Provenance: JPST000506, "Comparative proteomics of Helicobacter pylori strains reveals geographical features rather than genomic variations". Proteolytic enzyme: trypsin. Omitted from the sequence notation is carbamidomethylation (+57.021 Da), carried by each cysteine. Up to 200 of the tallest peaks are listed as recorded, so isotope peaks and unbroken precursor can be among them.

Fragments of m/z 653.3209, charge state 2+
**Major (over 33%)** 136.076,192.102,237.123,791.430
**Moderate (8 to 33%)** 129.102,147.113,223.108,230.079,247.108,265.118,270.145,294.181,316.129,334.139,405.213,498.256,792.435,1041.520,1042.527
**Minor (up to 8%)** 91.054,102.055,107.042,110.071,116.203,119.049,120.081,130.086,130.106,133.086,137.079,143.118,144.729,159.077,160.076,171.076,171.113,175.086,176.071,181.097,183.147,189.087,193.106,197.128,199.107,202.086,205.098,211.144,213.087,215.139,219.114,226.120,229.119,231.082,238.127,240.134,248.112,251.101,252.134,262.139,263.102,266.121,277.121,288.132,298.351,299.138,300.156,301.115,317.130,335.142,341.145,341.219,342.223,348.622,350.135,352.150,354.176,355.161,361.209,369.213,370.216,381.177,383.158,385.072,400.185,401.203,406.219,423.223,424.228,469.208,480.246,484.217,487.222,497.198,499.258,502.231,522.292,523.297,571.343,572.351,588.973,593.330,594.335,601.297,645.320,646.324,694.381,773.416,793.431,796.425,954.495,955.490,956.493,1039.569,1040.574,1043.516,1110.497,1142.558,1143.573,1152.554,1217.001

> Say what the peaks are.
147.113: y1 +K | 294.181: y2 +F | 423.223: y3 +E | 522.292: y4 +V | 593.330: y5 +A | 694.381: y6 +T | 791.430: y7 +P | 954.495: y8 +Y | 1041.520: y9 +S | 265.118: b2 +YT | 352.150: b3 +S | 129.102: y1-H2O | 130.086: y1-NH3 | 405.213: y3-H2O | 773.416: y7-H2O | 247.108: b2-H2O | 334.139: b3-H2O | 497.198: b4-H2O | 237.123: a2 | 143.118: int(AV-CO) | 171.076: int(TS-H2O) | 171.113: int(AV) | 181.097: int(PT-H2O) | 189.087: int(TS) | 199.107: int(PT) | 223.108: int(SY-CO) | 229.119: int(VE) | 251.101: int(SY) | 252.134: int(PTA-H2O) | 270.145: int(PTA) | 300.156: int(AVE) | 369.213: int(PTAV) | 401.203: int(TAVE) | 498.256: int(PTAVE) | 645.320: int(PTAVEF) | 102.055: Imm-E | 120.081: Imm-F | 136.076: Imm-Y | 130.106: y1-H2O M+1 | 137.079: Imm-Y M+1 | 238.127: a2 M+1 | 248.112: b2-H2O M+1 | 266.121: b2 M+1 | 335.142: b3-H2O M+1 | 370.216: int(PTAV) M+1 | 406.219: y3-H2O M+1 | 424.228: y3 M+1 | 499.258: int(PTAVE) M+1 | 523.297: y4 M+1 | 594.335: y5 M+1 | 646.324: int(PTAVEF) M+1 | 792.435: y7 M+1 | 793.431: y7 M+2 | 955.490: y8 M+1 | 956.493: y8 M+2 | 1042.527: y9 M+1

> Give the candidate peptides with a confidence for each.
- YTSYPTAVEFK, probability 0.99